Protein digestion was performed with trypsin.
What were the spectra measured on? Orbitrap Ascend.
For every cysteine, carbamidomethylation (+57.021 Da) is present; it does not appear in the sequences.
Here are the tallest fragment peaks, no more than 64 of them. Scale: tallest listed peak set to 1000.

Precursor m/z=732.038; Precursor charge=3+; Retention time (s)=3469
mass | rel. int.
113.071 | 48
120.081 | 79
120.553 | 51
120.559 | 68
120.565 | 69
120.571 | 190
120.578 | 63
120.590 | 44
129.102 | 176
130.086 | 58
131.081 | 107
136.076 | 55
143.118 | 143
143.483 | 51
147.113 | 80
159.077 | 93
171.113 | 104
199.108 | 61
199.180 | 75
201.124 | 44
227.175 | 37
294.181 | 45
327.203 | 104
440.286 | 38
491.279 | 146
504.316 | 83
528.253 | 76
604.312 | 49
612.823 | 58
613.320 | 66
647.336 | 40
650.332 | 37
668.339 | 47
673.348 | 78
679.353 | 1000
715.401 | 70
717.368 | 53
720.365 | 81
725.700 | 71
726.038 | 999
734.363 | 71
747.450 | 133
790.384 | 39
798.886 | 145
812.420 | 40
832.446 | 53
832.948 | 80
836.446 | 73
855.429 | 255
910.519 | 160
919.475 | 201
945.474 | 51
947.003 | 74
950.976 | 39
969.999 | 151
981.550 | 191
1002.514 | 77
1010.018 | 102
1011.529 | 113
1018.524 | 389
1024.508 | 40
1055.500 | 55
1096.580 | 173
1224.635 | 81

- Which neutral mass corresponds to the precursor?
  Taking the proton mass 1.00728 off the m/z and then multiplying by 3 gives 2193.092 Da.

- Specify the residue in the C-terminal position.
  That is lysine (K).

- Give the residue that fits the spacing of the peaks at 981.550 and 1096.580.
  Subtraction gives 115.030, which matches the residue mass of aspartate (D) (115.027).

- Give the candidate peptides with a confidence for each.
  GTPTKLENEQDAYSRPLFK (fairly confident)

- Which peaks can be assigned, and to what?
  * 120.081 = Imm-F
* 129.102 = y1-H2O+
* 130.086 = y1-NH3+
* 131.081 = a2+
* 136.076 = Imm-Y
* 147.113 = y1+
* 159.077 = b2+
* 171.113 = internal TP-CO
* 199.108 = internal TP
* 294.181 = y2+
* 327.203 = internal PTK
* 440.286 = internal PTKL
* 491.279 = y8++
* 504.316 = y4+
* 604.312 = y10-NH3++
* 612.823 = y10++
* 613.320 = y10++ isotope
* 668.339 = y11-H2O++
* 679.353 = y17+++
* 726.038 = precursor-H2O+++
* 734.363 = y12++
* 747.450 = y6+
* 798.886 = y13++
* 855.429 = y14++
* 910.519 = y7+
* 919.475 = y15++
* 950.976 = b17++
* 969.999 = y16++
* 981.550 = y8+
* 1010.018 = y17-NH3++
* 1018.524 = y17++
* 1024.508 = b18++
* 1096.580 = y9+
* 1224.635 = y10+